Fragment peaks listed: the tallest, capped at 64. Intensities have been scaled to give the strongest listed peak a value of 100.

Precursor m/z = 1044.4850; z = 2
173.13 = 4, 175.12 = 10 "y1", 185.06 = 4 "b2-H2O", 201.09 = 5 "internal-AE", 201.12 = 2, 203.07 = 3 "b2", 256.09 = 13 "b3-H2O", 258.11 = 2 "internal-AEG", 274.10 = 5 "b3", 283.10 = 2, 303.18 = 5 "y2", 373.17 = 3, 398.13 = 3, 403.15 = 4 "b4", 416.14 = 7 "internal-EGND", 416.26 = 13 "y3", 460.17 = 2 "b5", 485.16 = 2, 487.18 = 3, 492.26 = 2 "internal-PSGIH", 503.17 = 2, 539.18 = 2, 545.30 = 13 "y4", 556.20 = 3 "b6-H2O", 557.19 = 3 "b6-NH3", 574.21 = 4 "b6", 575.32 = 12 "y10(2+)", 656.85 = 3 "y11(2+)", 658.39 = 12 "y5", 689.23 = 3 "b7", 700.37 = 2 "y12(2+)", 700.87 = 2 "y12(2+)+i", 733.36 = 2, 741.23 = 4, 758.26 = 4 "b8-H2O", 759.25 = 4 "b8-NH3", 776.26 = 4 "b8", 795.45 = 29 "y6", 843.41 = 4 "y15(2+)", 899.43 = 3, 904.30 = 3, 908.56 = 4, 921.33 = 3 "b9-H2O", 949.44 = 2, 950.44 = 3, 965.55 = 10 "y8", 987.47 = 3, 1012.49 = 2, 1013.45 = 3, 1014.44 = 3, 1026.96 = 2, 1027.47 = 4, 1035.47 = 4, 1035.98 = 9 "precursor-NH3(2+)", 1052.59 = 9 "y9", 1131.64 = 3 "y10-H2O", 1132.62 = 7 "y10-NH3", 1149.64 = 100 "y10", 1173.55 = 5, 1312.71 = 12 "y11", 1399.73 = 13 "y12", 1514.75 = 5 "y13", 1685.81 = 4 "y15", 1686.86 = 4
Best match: DSAEGNDSYPSGIHLELQR, 99%
Modified residues: none; Formula: C87H134N26O34; Mass error: -0.1 ppm; Share of listed intensity explained: 83%; Bond coverage: 16 of 18; Neutral mass: 2086.955 Da; Stretches of unproven order: D1-S2, G12-I13

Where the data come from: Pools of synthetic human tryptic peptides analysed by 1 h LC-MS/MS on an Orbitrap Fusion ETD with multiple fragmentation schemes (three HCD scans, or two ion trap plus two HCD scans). MS/MS fragmentation: HCD. The sample consists of synthetic peptides.